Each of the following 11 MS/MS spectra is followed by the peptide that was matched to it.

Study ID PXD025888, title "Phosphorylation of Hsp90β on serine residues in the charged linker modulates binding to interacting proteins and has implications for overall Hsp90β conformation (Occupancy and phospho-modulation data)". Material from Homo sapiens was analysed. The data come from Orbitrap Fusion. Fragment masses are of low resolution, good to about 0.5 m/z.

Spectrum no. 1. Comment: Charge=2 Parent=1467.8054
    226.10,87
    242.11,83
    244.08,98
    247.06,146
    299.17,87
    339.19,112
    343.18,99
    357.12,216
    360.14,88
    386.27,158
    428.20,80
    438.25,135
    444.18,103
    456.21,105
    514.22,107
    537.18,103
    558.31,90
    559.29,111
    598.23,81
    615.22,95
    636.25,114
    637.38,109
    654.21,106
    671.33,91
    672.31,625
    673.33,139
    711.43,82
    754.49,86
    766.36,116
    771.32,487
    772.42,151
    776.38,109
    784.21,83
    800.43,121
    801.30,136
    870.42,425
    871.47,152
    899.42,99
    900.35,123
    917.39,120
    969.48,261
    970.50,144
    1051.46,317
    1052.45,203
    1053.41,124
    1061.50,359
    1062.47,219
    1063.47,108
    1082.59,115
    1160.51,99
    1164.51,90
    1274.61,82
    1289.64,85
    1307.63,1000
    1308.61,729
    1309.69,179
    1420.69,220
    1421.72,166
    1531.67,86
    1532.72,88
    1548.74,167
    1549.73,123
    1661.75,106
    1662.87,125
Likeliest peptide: LQDVFNTVGADIIQLPQIVVVGTQSSGK[Label:13C(6)15N(2)] (confidence 0.99)
Chemical formula: C124[13C]6H216N32[15N]2O42
Interpreted peaks: 299.17 is y3 +SGK[Label:13C(6)15N(2)], 386.27 is y4 +S, 514.22 is y5 +Q, 615.22 is y6 +T, 672.31 is y7 +G, 771.32 is y8 +V, 870.42 is y9 +V, 969.48 is y10 +V, 1082.59 is y11 +I, 1307.63 is y13 +PQ, 1420.69 is y14 +L, 1548.74 is y15 +Q, 242.11 is b2 +LQ, 357.12 is b3 +D, 456.21 is b4 +V, 917.39 is b8, 1160.51 is b11 +GAD, 598.23 is y6-NH3, 339.19 is b3-H2O, 438.25 is b4-H2O, 800.43 is b7-H2O, 801.30 is b7-NH3, 899.42 is b8-H2O, 900.35 is b8-NH3, 428.20 is a4, 1289.64 is y13-H2O or y25++, 673.33 is y7 isotope, 772.42 is y8 isotope, 871.47 is y9 isotope, 970.50 is y10 isotope, 1308.61 is y13 isotope, 1421.72 is y14 isotope, 1549.73 is y15 isotope

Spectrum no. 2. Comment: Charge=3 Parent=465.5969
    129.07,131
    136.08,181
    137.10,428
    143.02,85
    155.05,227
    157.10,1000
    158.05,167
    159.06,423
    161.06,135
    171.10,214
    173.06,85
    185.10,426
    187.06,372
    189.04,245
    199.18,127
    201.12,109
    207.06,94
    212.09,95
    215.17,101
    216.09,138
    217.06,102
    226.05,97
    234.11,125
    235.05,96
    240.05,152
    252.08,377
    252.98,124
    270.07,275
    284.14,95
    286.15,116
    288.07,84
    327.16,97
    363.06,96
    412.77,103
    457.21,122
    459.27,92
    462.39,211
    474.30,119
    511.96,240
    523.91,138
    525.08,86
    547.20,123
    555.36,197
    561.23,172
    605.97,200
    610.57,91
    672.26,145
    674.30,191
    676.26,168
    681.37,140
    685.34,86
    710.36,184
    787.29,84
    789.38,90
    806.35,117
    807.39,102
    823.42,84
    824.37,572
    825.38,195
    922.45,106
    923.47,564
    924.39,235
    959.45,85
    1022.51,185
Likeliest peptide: ALTSVVNYR[Label:13C(6)15N(4)]EPK[Label:13C(6)15N(2)] (confidence 0.99)
Chemical formula: C49[13C]12H101N11[15N]6O19
Interpreted peaks: 155.05 is y1 +K[Label:13C(6)15N(2)], 252.08 is y2 +P, 547.20 is y4 +R[Label:13C(6)15N(4)]E, 710.36 is y5 +Y, 824.37 is y6 +N, 412.77 is y6++, 923.47 is y7 +V, 462.39 is y7++, 1022.51 is y8 +V, 511.96 is y8++, 555.36 is y9++ +S, 605.97 is y10++ +T, 185.10 is b2 +AL, 286.15 is b3 +T, 187.06 is b4++ +S, 685.34 is b7 +VVN, 137.10 is y1-H2O, 234.11 is y2-H2O, 157.10 is a2, 136.08 is imm(Y), 825.38 is y6 isotope, 924.39 is y7 isotope

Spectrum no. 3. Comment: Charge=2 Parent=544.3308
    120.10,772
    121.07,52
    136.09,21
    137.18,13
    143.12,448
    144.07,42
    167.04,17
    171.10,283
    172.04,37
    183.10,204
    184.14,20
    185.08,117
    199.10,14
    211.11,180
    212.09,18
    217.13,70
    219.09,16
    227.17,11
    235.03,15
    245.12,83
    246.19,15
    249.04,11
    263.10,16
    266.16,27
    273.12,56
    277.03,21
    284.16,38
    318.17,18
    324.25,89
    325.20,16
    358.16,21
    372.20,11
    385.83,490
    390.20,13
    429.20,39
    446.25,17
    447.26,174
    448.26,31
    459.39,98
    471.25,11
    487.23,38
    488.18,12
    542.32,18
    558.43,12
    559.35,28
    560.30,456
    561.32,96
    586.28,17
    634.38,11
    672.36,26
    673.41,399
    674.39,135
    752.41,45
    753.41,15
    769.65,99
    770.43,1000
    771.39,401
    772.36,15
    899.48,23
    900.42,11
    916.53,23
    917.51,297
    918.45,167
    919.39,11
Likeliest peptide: AVFPLLYVR[Label:13C(6)15N(4)] (confidence 0.99)
Chemical formula: C48[13C]6H84N8[15N]4O11
Interpreted peaks: 185.08 is y1 +R[Label:13C(6)15N(4)], 284.16 is y2 +V, 447.26 is y3 +Y, 560.30 is y4 +L, 673.41 is y5 +L, 770.43 is y6 +P, 385.83 is y6++, 917.51 is y7 +F, 459.39 is y7++, 171.10 is b2 +AV, 266.16 is y2-H2O, 429.20 is y3-H2O, 752.41 is y6-H2O, 899.48 is y7-H2O, 143.12 is a2, 120.10 is imm(F), 136.09 is imm(Y), 448.26 is y3 isotope, 561.32 is y4 isotope, 674.39 is y5 isotope, 771.39 is y6 isotope, 900.42 is y7-H2O isotope, 918.45 is y7 isotope

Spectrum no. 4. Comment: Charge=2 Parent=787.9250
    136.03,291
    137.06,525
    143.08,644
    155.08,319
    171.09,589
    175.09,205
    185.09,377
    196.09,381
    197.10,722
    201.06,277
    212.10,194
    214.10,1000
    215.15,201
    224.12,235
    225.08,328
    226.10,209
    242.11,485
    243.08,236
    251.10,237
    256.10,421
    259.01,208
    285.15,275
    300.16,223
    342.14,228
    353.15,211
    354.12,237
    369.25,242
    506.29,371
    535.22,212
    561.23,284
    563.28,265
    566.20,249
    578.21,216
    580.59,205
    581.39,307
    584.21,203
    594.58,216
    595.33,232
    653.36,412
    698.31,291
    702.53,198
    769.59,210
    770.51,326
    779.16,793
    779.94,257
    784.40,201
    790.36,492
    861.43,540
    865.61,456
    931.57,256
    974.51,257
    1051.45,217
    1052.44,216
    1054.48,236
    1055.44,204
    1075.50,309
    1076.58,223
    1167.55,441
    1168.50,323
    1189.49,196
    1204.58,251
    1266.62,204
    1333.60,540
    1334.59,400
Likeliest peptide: QIEETLAHFHLTK[Label:13C(6)15N(2)] (confidence 0.99)
Chemical formula: C65[13C]6H111N17[15N]2O21
Interpreted peaks: 155.08 is y1 +K[Label:13C(6)15N(2)], 256.10 is y2 +T, 369.25 is y3 +L, 506.29 is y4 +H, 653.36 is y5 +F, 790.36 is y6 +H, 861.43 is y7 +A, 974.51 is y8 +L, 1075.50 is y9 +T, 1204.58 is y10 +E, 1333.60 is y11 +E, 242.11 is b2 +QI, 535.22 is b9++, 137.06 is y1-H2O, 224.12 is b2-H2O, 225.08 is b2-NH3, 353.15 is b3-H2O, 354.12 is b3-NH3, 584.21 is b5-NH3, 1051.45 is b9-H2O, 1189.49 is b10-NH3, 214.10 is a2, 779.16 is prec-H2O++, 1076.58 is y9 isotope, 1334.59 is y11 isotope

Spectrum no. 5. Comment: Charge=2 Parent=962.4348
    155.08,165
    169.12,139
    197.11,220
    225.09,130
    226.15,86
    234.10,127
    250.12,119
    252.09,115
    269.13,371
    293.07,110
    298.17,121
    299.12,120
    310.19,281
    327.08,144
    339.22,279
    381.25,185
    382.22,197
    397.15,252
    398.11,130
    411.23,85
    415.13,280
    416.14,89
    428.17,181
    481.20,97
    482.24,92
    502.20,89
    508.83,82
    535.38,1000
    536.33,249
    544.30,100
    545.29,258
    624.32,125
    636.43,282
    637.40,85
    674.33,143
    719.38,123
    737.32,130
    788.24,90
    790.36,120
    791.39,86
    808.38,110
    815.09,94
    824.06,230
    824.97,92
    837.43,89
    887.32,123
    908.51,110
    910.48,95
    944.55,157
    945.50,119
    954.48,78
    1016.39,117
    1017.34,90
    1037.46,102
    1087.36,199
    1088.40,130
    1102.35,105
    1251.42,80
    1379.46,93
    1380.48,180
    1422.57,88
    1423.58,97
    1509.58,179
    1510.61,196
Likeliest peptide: NYHSGNDVEAYEYLNK[Label:13C(6)15N(2)] (confidence 0.99)
Chemical formula: C78[13C]6H118N20[15N]2O30
Interpreted peaks: 155.08 is y1 +K[Label:13C(6)15N(2)], 269.13 is y2 +N, 382.22 is y3 +L, 545.29 is y4 +Y, 674.33 is y5 +E, 837.43 is y6 +Y, 908.51 is y7 +A, 1037.46 is y8 +E, 1251.42 is y10 +DV, 1422.57 is y12 +GN, 1509.58 is y13 +S, 824.06 is y14++ +H, 415.13 is b3 +NYH, 502.20 is b4 +S, 788.24 is b7 +GND, 887.32 is b8 +V, 1016.39 is b9 +E, 508.83 is b9++, 1087.36 is b10 +A, 544.30 is b10++, 1379.46 is b12 +YE, 252.09 is y2-NH3, 397.15 is b3-H2O, 535.38 is b10-H2O++, 250.12 is a2, 416.14 is b3 isotope, 1017.34 is b9 isotope, 1088.40 is b10 isotope, 1423.58 is y12 isotope, 1510.61 is y13 isotope

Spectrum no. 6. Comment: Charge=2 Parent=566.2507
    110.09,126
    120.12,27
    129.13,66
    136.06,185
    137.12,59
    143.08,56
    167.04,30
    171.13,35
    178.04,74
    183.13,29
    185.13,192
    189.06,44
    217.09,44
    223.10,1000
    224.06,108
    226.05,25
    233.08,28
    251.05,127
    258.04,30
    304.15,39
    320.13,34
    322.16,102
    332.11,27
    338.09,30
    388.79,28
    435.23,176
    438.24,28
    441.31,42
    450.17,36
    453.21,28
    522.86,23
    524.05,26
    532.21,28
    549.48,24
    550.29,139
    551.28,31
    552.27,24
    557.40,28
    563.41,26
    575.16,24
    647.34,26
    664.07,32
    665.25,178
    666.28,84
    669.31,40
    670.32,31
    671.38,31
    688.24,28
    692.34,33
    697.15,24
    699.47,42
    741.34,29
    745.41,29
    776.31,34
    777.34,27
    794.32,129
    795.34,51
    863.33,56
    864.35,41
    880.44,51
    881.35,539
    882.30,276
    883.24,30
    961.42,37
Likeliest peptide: SYSEDDIHR[Label:13C(6)15N(4)] (confidence 0.99)
Chemical formula: C40[13C]6H68N10[15N]4O19
Interpreted peaks: 185.13 is y1 +R[Label:13C(6)15N(4)], 322.16 is y2 +H, 435.23 is y3 +I, 550.29 is y4 +D, 665.25 is y5 +D, 794.32 is y6 +E, 881.35 is y7 +S, 251.05 is b2 +SY, 338.09 is b3 +S, 697.15 is b6 +EDD, 167.04 is y1-H2O, 304.15 is y2-H2O, 532.21 is y4-H2O, 647.34 is y5-H2O, 776.31 is y6-H2O, 863.33 is y7-H2O, 233.08 is b2-H2O, 320.13 is b3-H2O, 223.10 is a2, 110.09 is imm(H), 136.06 is imm(Y), 551.28 is y4 isotope, 666.28 is y5 isotope, 795.34 is y6 isotope, 882.30 is y7 isotope

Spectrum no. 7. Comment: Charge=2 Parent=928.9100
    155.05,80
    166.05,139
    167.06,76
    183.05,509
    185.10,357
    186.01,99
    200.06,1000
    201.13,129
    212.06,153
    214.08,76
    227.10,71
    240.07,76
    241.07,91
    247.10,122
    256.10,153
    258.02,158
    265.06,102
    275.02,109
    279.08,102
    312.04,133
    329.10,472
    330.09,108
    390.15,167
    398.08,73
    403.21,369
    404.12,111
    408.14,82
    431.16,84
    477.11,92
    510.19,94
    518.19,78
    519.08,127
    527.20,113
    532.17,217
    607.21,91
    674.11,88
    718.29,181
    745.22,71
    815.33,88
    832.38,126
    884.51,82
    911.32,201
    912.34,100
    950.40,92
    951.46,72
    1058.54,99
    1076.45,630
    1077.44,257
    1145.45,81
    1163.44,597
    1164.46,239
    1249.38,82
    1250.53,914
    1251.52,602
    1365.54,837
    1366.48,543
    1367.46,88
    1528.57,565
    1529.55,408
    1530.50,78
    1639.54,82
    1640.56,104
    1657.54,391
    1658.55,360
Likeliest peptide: AQEYDSSFPNWEFAR[Label:13C(6)15N(4)] (confidence 0.99)
Chemical formula: C78[13C]6H111N17[15N]4O27
Interpreted peaks: 185.10 is y1 +R[Label:13C(6)15N(4)], 256.10 is y2 +A, 403.21 is y3 +F, 532.17 is y4 +E, 718.29 is y5 +W, 832.38 is y6 +N, 1076.45 is y8 +FP, 1163.44 is y9 +S, 1250.53 is y10 +S, 1365.54 is y11 +D, 1528.57 is y12 +Y, 1657.54 is y13 +E, 200.06 is b2 +AQ, 329.10 is b3 +E, 607.21 is b5 +YD, 815.33 is y6-NH3, 1058.54 is y8-H2O, 1145.45 is y9-H2O, 1639.54 is y13-H2O, 1640.56 is y13-NH3, 884.51 is y14-H2O++, 183.05 is b2-NH3, 312.04 is b3-NH3, 911.32 is b8-NH3, 404.12 is y3 isotope, 1077.44 is y8 isotope, 1164.46 is y9 isotope, 1251.52 is y10 isotope, 1366.48 is y11 isotope, 1529.55 is y12 isotope, 1658.55 is y13 isotope

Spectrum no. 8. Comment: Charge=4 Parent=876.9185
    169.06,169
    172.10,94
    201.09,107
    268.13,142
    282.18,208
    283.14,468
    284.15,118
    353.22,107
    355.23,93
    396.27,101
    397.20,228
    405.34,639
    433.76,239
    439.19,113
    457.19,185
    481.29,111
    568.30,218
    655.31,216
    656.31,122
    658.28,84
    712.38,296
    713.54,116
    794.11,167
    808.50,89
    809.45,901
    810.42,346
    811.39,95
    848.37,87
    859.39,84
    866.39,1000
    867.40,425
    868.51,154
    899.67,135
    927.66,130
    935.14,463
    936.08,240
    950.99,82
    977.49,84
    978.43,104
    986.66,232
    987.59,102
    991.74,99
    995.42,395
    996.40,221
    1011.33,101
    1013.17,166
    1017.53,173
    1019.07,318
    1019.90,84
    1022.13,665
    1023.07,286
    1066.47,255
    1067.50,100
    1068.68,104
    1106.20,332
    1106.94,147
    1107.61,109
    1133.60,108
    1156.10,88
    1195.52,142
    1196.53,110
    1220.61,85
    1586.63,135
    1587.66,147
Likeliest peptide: SSPGQPEAGPEGAQER[Label:13C(6)15N(4)]PSQAAPAVEAEGPGSSQAPR[Label:13C(6)15N(4)] (confidence 0.99)
Chemical formula: C131[13C]12H226N38[15N]8O56
Interpreted peaks: 282.18 is y2 +PR[Label:13C(6)15N(4)], 353.22 is y3 +A, 481.29 is y4 +Q, 568.30 is y5 +S, 655.31 is y6 +S, 712.38 is y7 +G, 809.45 is y8 +P, 405.34 is y8++, 866.39 is y9 +G, 433.76 is y9++, 995.42 is y10 +E, 1066.47 is y11 +A, 1195.52 is y12 +E, 1106.94 is y22++, 457.19 is b5, 950.99 is b19++, 986.66 is b20++ +A, 1022.13 is b21++ +A, 1106.20 is b23++ +PA, 848.37 is y9-H2O, 439.19 is b5-H2O, 1013.17 is b21-H2O++, 977.49 is y10-H2O or b20-H2O++, 656.31 is y6 isotope, 713.54 is y7 isotope, 810.42 is y8 isotope, 867.40 is y9 isotope, 996.40 is y10 isotope, 1067.50 is y11 isotope, 1196.53 is y12 isotope

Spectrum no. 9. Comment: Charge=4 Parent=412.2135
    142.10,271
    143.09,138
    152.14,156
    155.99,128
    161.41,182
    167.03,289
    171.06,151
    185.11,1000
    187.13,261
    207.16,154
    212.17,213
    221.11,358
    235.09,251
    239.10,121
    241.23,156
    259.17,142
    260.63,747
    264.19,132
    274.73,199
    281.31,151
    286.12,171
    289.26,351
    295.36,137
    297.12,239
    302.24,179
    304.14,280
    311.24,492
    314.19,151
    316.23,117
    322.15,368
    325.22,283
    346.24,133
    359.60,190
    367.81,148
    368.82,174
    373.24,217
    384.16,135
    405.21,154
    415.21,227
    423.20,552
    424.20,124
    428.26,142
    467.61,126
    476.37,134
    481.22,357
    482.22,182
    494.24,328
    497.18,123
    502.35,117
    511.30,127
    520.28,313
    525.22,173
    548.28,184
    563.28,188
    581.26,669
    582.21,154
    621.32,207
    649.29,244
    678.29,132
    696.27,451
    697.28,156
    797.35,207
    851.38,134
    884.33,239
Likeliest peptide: LTFR[Label:13C(6)15N(4)]PHSTDSATHR[Label:13C(6)15N(4)] (confidence 0.99)
Chemical formula: C57[13C]12H108N16[15N]8O22
Interpreted peaks: 185.11 is y1 +R[Label:13C(6)15N(4)], 322.15 is y2 +H, 423.20 is y3 +T, 494.24 is y4 +A, 581.26 is y5 +S, 696.27 is y6 +D, 797.35 is y7 +T, 884.33 is y8 +S, 405.21 is y3-H2O, 563.28 is y5-H2O, 678.29 is y6-H2O, 187.13 is a2, 511.30 is y9++ or b4-NH3, 424.20 is y3 isotope, 582.21 is y5 isotope, 697.28 is y6 isotope

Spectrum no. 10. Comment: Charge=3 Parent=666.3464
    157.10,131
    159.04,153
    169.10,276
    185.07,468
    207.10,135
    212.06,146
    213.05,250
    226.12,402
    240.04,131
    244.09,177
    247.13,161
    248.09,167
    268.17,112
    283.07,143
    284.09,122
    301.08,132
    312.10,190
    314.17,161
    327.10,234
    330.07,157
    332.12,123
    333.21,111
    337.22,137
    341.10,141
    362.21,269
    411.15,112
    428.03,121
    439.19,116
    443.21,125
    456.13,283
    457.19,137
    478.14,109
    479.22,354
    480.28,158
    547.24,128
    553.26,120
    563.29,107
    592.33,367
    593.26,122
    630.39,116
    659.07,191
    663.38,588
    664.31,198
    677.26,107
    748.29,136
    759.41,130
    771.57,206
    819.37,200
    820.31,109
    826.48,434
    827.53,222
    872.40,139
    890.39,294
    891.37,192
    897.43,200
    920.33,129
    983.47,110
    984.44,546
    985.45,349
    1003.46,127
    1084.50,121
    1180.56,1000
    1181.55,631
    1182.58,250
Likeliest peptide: DPNEPQK[Label:13C(6)15N(2)]PVSAYALFFR[Label:13C(6)15N(4)] (confidence 0.99)
Chemical formula: C80[13C]12H135N17[15N]6O26
Interpreted peaks: 185.07 is y1 +R[Label:13C(6)15N(4)], 332.12 is y2 +F, 479.22 is y3 +F, 592.33 is y4 +L, 663.38 is y5 +A, 826.48 is y6 +Y, 897.43 is y7 +A, 984.44 is y8 +S, 1180.56 is y10 +PV, 771.57 is y13++ +PQK[Label:13C(6)15N(2)], 213.05 is b2 +DP, 327.10 is b3 +N, 456.13 is b4 +E, 553.26 is b5 +P, 314.17 is y2-H2O, 659.07 is y11++ or b12-H2O++, 593.26 is y4 isotope, 664.31 is y5 isotope, 827.53 is y6 isotope, 985.45 is y8 isotope, 1181.55 is y10 isotope

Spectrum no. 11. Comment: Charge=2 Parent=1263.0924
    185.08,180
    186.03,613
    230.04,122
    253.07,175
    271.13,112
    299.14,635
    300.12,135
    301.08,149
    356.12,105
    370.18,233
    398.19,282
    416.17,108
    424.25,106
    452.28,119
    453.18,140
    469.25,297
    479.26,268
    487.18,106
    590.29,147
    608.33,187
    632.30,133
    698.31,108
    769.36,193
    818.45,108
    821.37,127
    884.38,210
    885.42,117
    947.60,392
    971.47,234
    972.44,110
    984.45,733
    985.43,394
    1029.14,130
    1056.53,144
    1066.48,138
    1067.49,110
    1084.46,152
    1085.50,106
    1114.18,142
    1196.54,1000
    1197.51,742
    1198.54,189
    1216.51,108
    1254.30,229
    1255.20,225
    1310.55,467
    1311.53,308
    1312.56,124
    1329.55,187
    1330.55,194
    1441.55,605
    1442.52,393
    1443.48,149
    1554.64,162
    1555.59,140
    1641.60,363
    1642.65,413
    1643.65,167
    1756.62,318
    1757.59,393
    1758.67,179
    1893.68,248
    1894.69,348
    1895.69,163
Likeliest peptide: ANIVAYHDSIMNPDYNVEFFR[Label:13C(6)15N(4)] (confidence 0.99)
Chemical formula: C108[13C]6H163N25[15N]4O34S
Interpreted peaks: 185.08 is y1 +R[Label:13C(6)15N(4)], 479.26 is y3 +FF, 608.33 is y4 +E, 821.37 is y6 +NV, 984.45 is y7 +Y, 1196.54 is y9 +PD, 1310.55 is y10 +N, 1441.55 is y11 +M, 1554.64 is y12 +I, 1641.60 is y13 +S, 1756.62 is y14 +D, 1893.68 is y15 +H, 947.60 is y15++, 1029.14 is y16++ +Y, 1114.18 is y18++ +VA, 186.03 is b2 +AN, 299.14 is b3 +I, 398.19 is b4 +V, 469.25 is b5 +A, 632.30 is b6 +Y, 769.36 is b7 +H, 884.38 is b8 +D, 971.47 is b9 +S, 1084.46 is b10 +I, 1329.55 is b12 +MN, 590.29 is y4-H2O, 452.28 is b5-NH3, 1066.48 is b10-H2O, 271.13 is a3, 370.18 is a4, 1056.53 is a10, 1254.30 is prec-H2O++, 885.42 is b8 isotope, 972.44 is b9 isotope, 985.43 is y7 isotope, 1085.50 is b10 isotope, 1197.51 is y9 isotope, 1311.53 is y10 isotope, 1330.55 is b12 isotope, 1442.52 is y11 isotope, 1555.59 is y12 isotope, 1642.65 is y13 isotope, 1757.59 is y14 isotope, 1894.69 is y15 isotope